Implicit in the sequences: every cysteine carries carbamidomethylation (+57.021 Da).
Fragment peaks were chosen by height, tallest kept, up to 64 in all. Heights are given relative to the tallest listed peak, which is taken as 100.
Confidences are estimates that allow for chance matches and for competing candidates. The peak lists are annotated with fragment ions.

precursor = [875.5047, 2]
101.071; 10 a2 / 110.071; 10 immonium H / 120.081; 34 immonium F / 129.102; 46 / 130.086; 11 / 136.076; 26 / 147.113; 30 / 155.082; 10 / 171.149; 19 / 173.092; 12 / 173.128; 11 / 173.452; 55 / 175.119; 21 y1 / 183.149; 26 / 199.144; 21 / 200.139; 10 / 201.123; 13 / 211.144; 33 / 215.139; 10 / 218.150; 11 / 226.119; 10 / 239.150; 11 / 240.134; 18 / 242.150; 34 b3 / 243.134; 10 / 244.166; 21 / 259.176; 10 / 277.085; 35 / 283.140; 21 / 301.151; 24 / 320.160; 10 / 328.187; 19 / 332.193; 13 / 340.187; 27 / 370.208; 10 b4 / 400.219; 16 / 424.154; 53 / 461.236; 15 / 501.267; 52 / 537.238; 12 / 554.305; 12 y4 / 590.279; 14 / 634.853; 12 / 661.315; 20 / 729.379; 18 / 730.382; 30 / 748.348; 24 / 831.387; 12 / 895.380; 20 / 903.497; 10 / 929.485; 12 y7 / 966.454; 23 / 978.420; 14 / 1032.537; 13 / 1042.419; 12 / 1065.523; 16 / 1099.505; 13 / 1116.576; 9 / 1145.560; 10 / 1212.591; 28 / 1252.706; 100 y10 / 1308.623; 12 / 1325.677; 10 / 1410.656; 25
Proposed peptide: GALQKPLIFIDEIHR (probable, 90%)
Modified residues: none
Chemical formula: C81H132N22O21
Theoretical neutral mass: 1748.9937 Da
Precursor mass error: +0.6 ppm
Explained intensity: 19%
Bond coverage: 6 of 14
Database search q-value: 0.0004
Protein match: Replication-associated recombination protein A (SMUL_0120, A0AA86DWZ3)
Observed mass: 1748.995 Da
Residues whose order the peaks leave open: G1-L3, P6-I8, F9-D11, E12-H14
Likely co-fragmented peptide: M[Oxidation]EFIFVNSYTPQEK, 2+, precursor 874.92. Ions: 147.113: y1, 277.085: b2, 424.154: b3, 501.267: y4, 537.238: b4, 966.454: y8, 1065.523: y9, 1212.591: y10, 1325.677: y11

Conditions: Species listed for the study: Sulfurospirillum multivorans and Sulfurospirillum cavolei NBRC 109482. Recorded for this sample: material: cells; extract: crude extract, short SDS gel cleanup. The proteins were cleaved with trypsin. For these measurements the instrument was Orbitrap Fusion and fragmentation was done by HCD.